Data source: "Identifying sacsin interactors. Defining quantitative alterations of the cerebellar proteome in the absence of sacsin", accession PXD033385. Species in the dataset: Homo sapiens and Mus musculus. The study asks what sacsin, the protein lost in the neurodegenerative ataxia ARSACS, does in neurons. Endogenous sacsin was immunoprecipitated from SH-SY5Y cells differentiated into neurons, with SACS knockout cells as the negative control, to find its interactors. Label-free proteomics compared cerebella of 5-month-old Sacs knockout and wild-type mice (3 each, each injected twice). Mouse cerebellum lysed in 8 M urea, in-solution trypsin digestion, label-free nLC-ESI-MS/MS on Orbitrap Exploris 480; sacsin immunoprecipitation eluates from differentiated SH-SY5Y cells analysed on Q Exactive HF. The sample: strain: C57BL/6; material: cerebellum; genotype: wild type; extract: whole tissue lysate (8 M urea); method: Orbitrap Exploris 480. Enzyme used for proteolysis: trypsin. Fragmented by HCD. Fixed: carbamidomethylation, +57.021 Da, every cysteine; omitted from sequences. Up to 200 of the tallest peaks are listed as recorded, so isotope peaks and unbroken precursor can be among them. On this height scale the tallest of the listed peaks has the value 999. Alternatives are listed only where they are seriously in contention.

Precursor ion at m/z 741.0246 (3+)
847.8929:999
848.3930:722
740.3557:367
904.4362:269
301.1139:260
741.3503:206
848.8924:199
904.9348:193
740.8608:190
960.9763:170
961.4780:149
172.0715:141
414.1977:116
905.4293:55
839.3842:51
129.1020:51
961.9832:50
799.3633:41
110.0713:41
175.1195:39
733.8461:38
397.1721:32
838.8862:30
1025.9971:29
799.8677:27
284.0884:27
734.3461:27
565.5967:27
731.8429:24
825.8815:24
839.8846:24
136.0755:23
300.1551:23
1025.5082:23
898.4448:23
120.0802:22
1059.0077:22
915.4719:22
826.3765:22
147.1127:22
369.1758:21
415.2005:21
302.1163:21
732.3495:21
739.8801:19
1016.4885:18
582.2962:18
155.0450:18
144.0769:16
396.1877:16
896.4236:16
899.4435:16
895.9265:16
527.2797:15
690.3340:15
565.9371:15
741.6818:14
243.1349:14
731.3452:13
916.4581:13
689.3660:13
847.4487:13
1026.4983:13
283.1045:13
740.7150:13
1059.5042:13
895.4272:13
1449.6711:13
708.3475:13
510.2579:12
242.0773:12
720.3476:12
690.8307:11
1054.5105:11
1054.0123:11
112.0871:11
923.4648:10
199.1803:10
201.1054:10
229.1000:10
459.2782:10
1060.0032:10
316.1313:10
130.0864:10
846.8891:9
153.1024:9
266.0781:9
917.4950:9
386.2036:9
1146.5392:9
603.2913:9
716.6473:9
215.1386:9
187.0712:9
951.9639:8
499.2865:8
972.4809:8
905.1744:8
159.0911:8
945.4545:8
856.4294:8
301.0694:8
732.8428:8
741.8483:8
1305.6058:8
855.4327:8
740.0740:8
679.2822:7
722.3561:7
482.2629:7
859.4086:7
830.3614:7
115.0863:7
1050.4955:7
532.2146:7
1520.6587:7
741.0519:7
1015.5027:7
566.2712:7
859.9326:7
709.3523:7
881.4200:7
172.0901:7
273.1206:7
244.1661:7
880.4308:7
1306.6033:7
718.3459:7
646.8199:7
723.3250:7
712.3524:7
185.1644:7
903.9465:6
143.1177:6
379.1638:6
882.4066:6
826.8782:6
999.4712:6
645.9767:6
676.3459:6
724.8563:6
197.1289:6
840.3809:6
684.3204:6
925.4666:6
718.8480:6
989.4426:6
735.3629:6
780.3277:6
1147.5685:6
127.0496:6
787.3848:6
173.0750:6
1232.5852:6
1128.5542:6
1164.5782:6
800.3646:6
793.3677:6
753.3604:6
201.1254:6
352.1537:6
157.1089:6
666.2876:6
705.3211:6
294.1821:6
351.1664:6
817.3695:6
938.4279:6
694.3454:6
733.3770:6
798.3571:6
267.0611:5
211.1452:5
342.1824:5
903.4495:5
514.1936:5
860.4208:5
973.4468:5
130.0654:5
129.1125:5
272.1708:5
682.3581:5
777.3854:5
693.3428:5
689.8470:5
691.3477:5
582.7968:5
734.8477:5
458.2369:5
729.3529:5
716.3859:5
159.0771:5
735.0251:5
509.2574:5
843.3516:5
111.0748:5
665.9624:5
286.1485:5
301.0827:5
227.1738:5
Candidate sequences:
* NGEIIPMSSEFTPETERQR (prob. 0.99)
PTMs: none
Formula: C93H149N27O34S
Matched intensity: 73%
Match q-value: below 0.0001
Measured neutral mass: 2220.052 Da
Residues whose order the peaks leave open: F11-T12, P13-E14, T15-E16, R17-Q18
Annotated peaks: 112.0871 (immonium R-17), 120.0802 (immonium F), 129.1125 (immonium R), 144.0769 (a2), 155.0450 (b2-17), 157.1089 (y1-18), 159.0771 (int(GE-28)), 172.0715 (b2), 173.0750 (b2 M+1), 175.1195 (y1), 187.0712 (int(GE)), 199.1803 (int(II-28)), 201.1054 (int(PM-28)), 211.1452 (int(IP)), 215.1386 (int(EI-28)), 227.1738 (int(II)), 229.1000 (int(PM)), 243.1349 (int(EI)), 273.1206 (a3), 283.1045 (b3-18), 284.0884 (b3-17), 286.1485 (y2-17), 300.1551 (int(GEI)), 301.1139 (b3), 302.1163 (b3 M+1), 316.1313 (int(PMS)), 342.1824 (int(IPM)), 386.2036 (a4), 396.1877 (b4-18), 397.1721 (b4-17), 414.1977 (b4), 415.2005 (b4 M+1), 458.2369 (y7^2), 459.2782 (y3), 499.2865 (a5), 510.2579 (b5-17), 527.2797 (b5), 582.2962 (y9^2), 582.7968 (y9^2 M+1), 646.8199 (y10^2), 689.3660 (y5), 690.3340 (y11^2), 690.8307 (y11^2 M+1), 733.8461 (y12^2), 734.3461 (y12^2 M+1), 734.8477 (y12^2 M+2), 735.0251 (precursor-18^3), 735.3629 (precursor-18^3 M+1), 741.3503 (int(PETERQ)), 799.3633 (y13^2), 799.8677 (y13^2 M+1), 800.3646 (y13^2 M+2), 838.8862 (y14-18^2), 839.3842 (y14-17^2), 839.8846 (y14-17^2 M+1), 840.3809 (y14-17^2 M+2), 847.8929 (y14^2), 848.3930 (y14^2 M+1), 848.8924 (y14^2 M+2), 895.4272 (y15-18^2), 895.9265 (y15-17^2), 896.4236 (y15-17^2 M+1), 898.4448 (y7-17), 899.4435 (y7-17 M+1), 904.4362 (y15^2), 904.9348 (y15^2 M+1), 905.4293 (y15^2 M+2), 915.4719 (y7), 951.9639 (y16-18^2), 960.9763 (y16^2), 961.4780 (y16^2 M+1), 961.9832 (y16^2 M+2), 999.4712 (y8-17), 1016.4885 (y17-18^2), 1025.5082 (y17^2), 1054.0123 (y18^2), 1054.5105 (y18^2 M+1), 1146.5392 (y9-17), 1449.6711 (y12-17)